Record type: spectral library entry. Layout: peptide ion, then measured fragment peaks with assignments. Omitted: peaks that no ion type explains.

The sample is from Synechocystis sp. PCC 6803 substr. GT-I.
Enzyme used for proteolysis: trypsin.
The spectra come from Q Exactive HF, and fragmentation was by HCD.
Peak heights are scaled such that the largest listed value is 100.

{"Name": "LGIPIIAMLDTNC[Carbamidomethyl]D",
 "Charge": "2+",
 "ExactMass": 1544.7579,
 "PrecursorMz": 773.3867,
 "masses": [133.043, 268.166, 276.065, 284.197, 294.076, 316.169, 324.228, 353.255, 376.128, 381.250, 391.092, 395.265, 408.118, 431.196, 444.209, 466.339, 491.156, 492.141, 494.334, 509.165, 526.306, 579.423, 606.183, 607.165, 607.418, 624.193, 639.389, 678.455, 719.263, 720.252, 737.278, 809.497, 851.290, 868.316],
 "heights": [30, 11, 15, 19, 100, 17, 58, 10, 8, 54, 12, 39, 32, 8, 8, 36, 16, 12, 62, 19, 28, 5, 8, 18, 10, 5, 21, 9, 8, 17, 15, 18, 7, 8],
 "ion": ["immonium C(cam)", "internal GIP", "y2-H2O", "b3", "y2", "internal IAM", "internal IPI", "a4", "internal TNC[Carbamidomethyl]", "b4", "y3-NH3", "internal PIIA", "y3", "internal AMLD", "internal LDTN", "a5", "y4-H2O", "y4-NH3", "b5", "y4", "internal PIIAM", "a6", "y5-H2O", "y5-NH3", "b6", "y5", "internal PIIAML", "b7", "y6-H2O", "y6-NH3", "y6", "b8", "y7-NH3", "y7"]}
Estimated confidence: high

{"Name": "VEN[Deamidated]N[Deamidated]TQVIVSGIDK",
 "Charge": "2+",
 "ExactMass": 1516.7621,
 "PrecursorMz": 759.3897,
 "masses": [129.102, 130.086, 147.113, 201.124, 213.160, 228.134, 229.119, 230.113, 231.062, 262.140, 329.182, 332.109, 432.245, 460.169, 519.278, 542.212, 618.346, 670.268, 688.279, 709.852, 731.430, 750.377, 750.876, 787.352, 830.499, 941.533, 958.558, 1059.611, 1174.634, 1271.648, 1272.635, 1289.661, 1418.702],
 "heights": [16, 10, 17, 100, 9, 5, 66, 47, 11, 27, 15, 9, 18, 6, 71, 11, 68, 17, 14, 9, 75, 11, 13, 5, 55, 11, 30, 29, 5, 5, 11, 90, 11],
 "ion": ["y1-H2O", "y1-NH3", "y1", "a2", "internal VI", "internal QV", "b2", "internal TQ", "internal N[Deamidated]N[Deamidated]", "y2", "internal TQV", "internal N[Deamidated]N[Deamidated]T", "y4", "internal N[Deamidated]N[Deamidated]TQ", "y5", "b5-H2O", "y6", "b6-H2O", "b6", "y13++", "y7", "precursor-H2O++", "precursor-NH3++", "b7", "y8", "y9-NH3", "y9", "y10", "y11", "y12-H2O", "y12-NH3", "y12", "y13"]}
Estimated confidence: high